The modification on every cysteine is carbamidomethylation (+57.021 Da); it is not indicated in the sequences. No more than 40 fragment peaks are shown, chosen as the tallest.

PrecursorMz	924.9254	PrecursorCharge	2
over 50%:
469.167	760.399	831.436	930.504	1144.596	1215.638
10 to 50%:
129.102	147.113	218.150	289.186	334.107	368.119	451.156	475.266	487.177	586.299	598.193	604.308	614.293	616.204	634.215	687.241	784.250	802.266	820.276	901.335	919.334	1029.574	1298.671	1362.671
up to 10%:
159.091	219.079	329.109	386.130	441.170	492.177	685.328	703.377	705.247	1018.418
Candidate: SN[Ammonia-loss]GSGTM[Oxidation]ADVVAGVEWAAK (0.70)
Assignments:
ion	m/z
y(1)-H2O	129.102
y(1)	147.113
imm. W	159.091
y(2)	218.150
internal M[Oxidation]A	219.079
y(3)	289.186
b(4)	329.109
internal M[Oxidation]AD	334.107
b(5)-H2O	368.119
b(5)	386.130
b(6)-H2O	469.167
y(4)	475.266
b(6)	487.177
y(5)-H2O	586.299
y(5)	604.308
b(7)-H2O	616.204
b(7)	634.215
b(8)-H2O	687.241
y(6)	703.377
b(8)	705.247
y(7)	760.399
b(9)-H2O	802.266
b(9)	820.276
y(8)	831.436
b(10)-H2O	901.335
y(9)	930.504
b(11)	1018.418
y(10)	1029.574
y(11)	1144.596
y(12)	1215.638
y(13)-CH4SO	1298.671
y(13)	1362.671

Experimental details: The sample comes from Sordaria macrospora. Mycelium ground in liquid nitrogen, buffer extraction, ethanol precipitation, trypsin or GluC digestion; fractionated peptides on Ultimate 3000 nanoLC with Q Exactive HF, or unfractionated on Orbitrap Fusion Lumos for label-free quantification and PRM; PEAKS searches. Sample conditions: strain: R19027 (wild type); genotype: wild type; genome: PRJNA391581; material: mycelium; time: 7 days; medium: BMM liquid medium; method: trypsin digestion, pH 8. Protein digestion was performed with trypsin.